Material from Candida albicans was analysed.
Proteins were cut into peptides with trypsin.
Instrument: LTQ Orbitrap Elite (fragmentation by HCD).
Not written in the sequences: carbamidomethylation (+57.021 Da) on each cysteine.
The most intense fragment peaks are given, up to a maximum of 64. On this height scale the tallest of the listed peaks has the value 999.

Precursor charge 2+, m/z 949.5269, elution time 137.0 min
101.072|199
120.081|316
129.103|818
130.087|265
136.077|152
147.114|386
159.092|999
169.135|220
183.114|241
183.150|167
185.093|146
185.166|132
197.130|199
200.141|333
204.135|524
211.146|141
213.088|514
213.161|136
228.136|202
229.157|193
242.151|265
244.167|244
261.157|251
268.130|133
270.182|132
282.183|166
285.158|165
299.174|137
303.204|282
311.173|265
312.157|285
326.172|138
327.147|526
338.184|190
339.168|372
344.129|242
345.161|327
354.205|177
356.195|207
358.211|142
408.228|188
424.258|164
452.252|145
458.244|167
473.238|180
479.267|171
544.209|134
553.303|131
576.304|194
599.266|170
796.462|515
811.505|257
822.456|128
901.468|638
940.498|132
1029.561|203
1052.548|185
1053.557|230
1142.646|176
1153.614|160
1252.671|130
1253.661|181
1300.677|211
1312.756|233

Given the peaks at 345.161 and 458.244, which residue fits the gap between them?
The gap equals 113.083 and corresponds to leucine or isoleucine (L/I), which has a residue mass of 113.084.

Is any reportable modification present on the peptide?
None.

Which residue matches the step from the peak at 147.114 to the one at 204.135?
A gap of 57.021 fits glycine (G), residue mass 57.021.

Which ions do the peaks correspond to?
y1 +K at 147.11, y2 +G at 204.14, y3 +V at 303.20, y6 +ASD at 576.30, y9 +PID at 901.47, y10 +K at 1029.56, y11 +L at 1142.65, y13 +GL at 1312.76, b3 +GTW at 345.16, b4 +L at 458.24, y1-H2O at 129.10, y1-NH3 at 130.09, b3-H2O at 327.15, int LQG at 299.17, int PID at 326.17, int PIDASD at 599.27, immonium Q at 101.07, immonium W at 159.09

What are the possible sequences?
GTWLQGLLKPIDASDVGK
Reliability: very strong, 99%

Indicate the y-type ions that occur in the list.
y1, y2, y3, y6, y9, y10, y11 and y13.

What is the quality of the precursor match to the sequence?
m/z (calc) = 949.5227; error = +4.4 ppm.

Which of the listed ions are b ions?
b3 and b4.